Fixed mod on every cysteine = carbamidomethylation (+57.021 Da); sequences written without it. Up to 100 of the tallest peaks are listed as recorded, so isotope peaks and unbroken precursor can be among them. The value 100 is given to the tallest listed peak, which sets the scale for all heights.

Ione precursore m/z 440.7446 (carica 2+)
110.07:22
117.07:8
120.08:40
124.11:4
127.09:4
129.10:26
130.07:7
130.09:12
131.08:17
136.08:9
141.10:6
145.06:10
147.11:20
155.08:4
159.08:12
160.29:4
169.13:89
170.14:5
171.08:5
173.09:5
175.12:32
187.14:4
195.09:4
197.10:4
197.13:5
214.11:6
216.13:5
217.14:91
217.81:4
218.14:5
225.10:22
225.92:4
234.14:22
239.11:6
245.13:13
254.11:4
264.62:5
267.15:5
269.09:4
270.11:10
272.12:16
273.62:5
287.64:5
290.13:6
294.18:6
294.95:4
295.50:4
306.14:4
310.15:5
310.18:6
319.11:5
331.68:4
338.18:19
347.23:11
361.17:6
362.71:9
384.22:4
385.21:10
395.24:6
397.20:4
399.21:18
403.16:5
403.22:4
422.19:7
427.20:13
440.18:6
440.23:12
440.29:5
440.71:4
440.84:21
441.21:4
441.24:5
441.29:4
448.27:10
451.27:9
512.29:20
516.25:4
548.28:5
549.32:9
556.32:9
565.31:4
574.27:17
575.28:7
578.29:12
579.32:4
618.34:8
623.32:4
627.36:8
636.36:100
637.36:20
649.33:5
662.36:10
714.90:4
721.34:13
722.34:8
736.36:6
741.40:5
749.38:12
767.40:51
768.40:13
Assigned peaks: 147.11 -> y1 +K, 234.14 -> y2 +S, 347.23 -> y3 +L, 448.27 -> y4 +T, 549.32 -> y5 +T, 636.36 -> y6 +S, 767.40 -> y7 +M, 245.13 -> b2 +IM, 129.10 -> y1-H2O, 130.09 -> y1-NH3, 216.13 -> y2-H2O, 618.34 -> y6-H2O, 749.38 -> y7-H2O, 516.25 -> b5-H2O, 217.14 -> a2, 272.12 -> int(STT-H2O), 290.13 -> int(STT), 403.22 -> int(STTL), 218.14 -> a2 iso1, 637.36 -> y6 iso1, 768.40 -> y7 iso1
Proposed sequence: IMSTTLSK
Match confidence: secure, 99%
Modified residues: none; Molecular formula: C37H69N9O13S; Mass error: +1.2 ppm; Bonds covered: 7 of 7; Source protein: Ribosomal protein l24 (A0A0F7SYS0); Position in protein: 29-36; Measured neutral mass: 879.475 Da; Order not shown by the fragments: none

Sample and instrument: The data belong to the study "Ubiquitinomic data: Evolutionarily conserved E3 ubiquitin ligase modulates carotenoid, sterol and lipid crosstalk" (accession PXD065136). Derived from Phaffia rhodozyma. Conditions of this sample: strain: CBS 6938; genotype: wild type; material: cells; time: 12 h culture; extract: K-ε-GG ubiquitin remnant peptide enrichment. For digestion, trypsin was used. Measured on Q Exactive HF-X (HCD).